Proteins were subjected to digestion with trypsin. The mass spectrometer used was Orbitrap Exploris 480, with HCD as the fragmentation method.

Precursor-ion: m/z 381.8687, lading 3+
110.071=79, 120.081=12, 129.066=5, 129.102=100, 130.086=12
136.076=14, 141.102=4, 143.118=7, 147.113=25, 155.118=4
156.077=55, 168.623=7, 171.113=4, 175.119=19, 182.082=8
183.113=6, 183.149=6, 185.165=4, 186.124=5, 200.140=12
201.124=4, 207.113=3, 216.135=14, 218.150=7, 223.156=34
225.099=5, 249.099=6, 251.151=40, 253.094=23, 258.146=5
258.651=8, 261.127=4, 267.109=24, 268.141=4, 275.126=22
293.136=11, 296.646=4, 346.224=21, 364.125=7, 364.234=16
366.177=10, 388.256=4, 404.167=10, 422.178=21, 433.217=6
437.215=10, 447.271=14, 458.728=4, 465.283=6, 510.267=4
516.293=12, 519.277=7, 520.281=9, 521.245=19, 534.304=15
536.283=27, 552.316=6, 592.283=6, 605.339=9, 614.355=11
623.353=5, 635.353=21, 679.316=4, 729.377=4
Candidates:
* HIITSAVEHH [99%]
Calculated monoisotopic mass: 1142.5833 Da; Precursor error: +0.9 ppm; Backbone bonds with an ion: 8 of 9; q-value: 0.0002
Labelled peaks: H immonium at 110.071 | AV-CO internal at 143.118 | y1 at 156.077 | AV internal at 171.113 | a2 at 223.156 | EH-H2O internal at 249.099 | b2 at 251.151 | SAV internal at 258.146 | y4++ at 261.127 | EH internal at 267.109 | y2-H2O at 275.126 | y2 at 293.136 | y5++ at 296.646 | b3-H2O at 346.224 | b3 at 364.234 | VEH internal at 366.177 | y3-H2O at 404.167 | y3 at 422.178 | AVEH internal at 437.215 | b4-H2O at 447.271 | b4 at 465.283 | y4 at 521.245 | b5-H2O at 534.304 | b5 at 552.316 | y5 at 592.283 | b6-H2O at 605.339 | b6 at 623.353 | y6 at 679.316